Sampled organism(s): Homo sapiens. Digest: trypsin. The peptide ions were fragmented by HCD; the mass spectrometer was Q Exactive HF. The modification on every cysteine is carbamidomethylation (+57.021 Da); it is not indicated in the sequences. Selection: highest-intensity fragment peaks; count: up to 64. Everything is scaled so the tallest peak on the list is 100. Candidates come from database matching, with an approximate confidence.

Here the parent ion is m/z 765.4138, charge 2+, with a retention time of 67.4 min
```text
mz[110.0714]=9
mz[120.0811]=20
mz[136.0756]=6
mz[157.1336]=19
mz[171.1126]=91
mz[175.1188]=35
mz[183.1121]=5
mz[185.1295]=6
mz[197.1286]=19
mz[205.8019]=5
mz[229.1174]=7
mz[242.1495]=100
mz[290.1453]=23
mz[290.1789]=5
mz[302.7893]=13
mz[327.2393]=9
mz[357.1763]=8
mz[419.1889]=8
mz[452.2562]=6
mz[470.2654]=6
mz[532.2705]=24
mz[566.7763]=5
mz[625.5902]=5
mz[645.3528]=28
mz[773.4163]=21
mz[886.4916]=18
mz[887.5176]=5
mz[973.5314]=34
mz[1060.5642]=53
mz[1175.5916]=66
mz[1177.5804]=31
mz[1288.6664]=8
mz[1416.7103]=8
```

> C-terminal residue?
Arginine, symbol R.

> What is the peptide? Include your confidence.
LGALN(+0.98)SSLQLLEDR
Certainty: 99%

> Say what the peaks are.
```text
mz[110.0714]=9 unassigned
mz[120.0811]=20 unassigned
mz[136.0756]=6 unassigned
mz[157.1336]=19 int. AL-CO
mz[171.1126]=91 b2
mz[175.1188]=35 y1
mz[183.1121]=5 unassigned
mz[185.1295]=6 int. AL
mz[197.1286]=19 unassigned
mz[205.8019]=5 unassigned
mz[229.1174]=7 int. LN(+0.98)
mz[242.1495]=100 b3
mz[290.1453]=23 y2
mz[290.1789]=5 unassigned
mz[302.7893]=13 unassigned
mz[327.2393]=9 unassigned
mz[357.1763]=8 int. GALN(+0.98)
mz[419.1889]=8 y3
mz[452.2562]=6 b5-H2O
mz[470.2654]=6 b5
mz[532.2705]=24 y4
mz[566.7763]=5 unassigned
mz[625.5902]=5 unassigned
mz[645.3528]=28 y5
mz[773.4163]=21 y6
mz[886.4916]=18 y7
mz[887.5176]=5 unassigned
mz[973.5314]=34 y8
mz[1060.5642]=53 y9
mz[1175.5916]=66 y10
mz[1177.5804]=31 unassigned
mz[1288.6664]=8 y11
mz[1416.7103]=8 unassigned
```